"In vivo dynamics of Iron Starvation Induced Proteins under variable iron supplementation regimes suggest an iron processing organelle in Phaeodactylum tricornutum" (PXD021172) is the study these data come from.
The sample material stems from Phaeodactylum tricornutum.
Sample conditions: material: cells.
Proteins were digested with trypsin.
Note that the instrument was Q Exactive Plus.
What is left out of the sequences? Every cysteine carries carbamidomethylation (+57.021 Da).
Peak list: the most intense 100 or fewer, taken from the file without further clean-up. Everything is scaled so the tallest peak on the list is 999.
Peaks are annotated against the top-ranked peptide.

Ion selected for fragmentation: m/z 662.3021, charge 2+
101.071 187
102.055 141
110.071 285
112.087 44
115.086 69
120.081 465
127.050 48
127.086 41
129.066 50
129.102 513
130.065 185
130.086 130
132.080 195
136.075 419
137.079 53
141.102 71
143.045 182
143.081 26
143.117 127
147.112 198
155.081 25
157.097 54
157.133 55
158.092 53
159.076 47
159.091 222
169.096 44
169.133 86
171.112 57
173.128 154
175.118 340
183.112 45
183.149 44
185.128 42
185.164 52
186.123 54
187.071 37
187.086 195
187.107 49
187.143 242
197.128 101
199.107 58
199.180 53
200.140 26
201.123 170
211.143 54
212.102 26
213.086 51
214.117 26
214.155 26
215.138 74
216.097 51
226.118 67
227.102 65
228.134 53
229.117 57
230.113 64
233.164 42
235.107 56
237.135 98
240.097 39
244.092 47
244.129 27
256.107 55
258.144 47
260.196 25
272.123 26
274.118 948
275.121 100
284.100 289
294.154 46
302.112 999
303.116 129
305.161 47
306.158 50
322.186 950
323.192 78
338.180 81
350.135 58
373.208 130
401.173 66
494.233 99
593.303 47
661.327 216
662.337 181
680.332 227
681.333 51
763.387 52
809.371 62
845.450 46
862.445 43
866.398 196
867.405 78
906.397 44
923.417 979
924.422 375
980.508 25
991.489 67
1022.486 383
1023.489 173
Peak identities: 175.118 y1 +R, 322.186 y2 +F, 494.233 y4 +GD, 593.303 y5 +V, 680.332 y6 +S, 809.371 y7 +E, 866.398 y8 +G, 923.417 y9 +G, 1022.486 y10 +V, 302.112 b2 +DW, 158.092 y1-NH3, 305.161 y2-NH3, 906.397 y9-NH3, 284.100 b2-H2O, 274.118 a2, 129.102 internal VG-CO, 157.097 internal VG, 159.076 internal GE-CO, 169.096 internal SV-H2O, 187.071 internal GE, 187.107 internal SV, 214.117 internal VGG, 226.118 internal SVG-H2O, 244.092 internal GGE, 244.129 internal SVG, 272.123 internal VGD, 102.055 imm(E), 112.087 imm(R-NH3), 120.081 imm(F), 159.091 imm(W), 275.121 a2 isotope, 303.116 b2 isotope, 323.192 y2 isotope, 681.333 y6 isotope, 867.405 y8 isotope, 924.422 y9 isotope, 1023.489 y10 isotope
Top candidate: DWVGGESVGDFR [99%]
Chemical formula: C58H82N16O20; Calculated monoisotopic mass: 1322.5891 Da; Precursor error: +0.4 ppm; Explained intensity: 60%; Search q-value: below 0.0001; Source protein: Protein fucoxanthin chlorophyll a/c protein (PTTT1_LOCUS16897, A0A8J9S4P9); Residues whose order the peaks leave open: D1-W2, G9-D10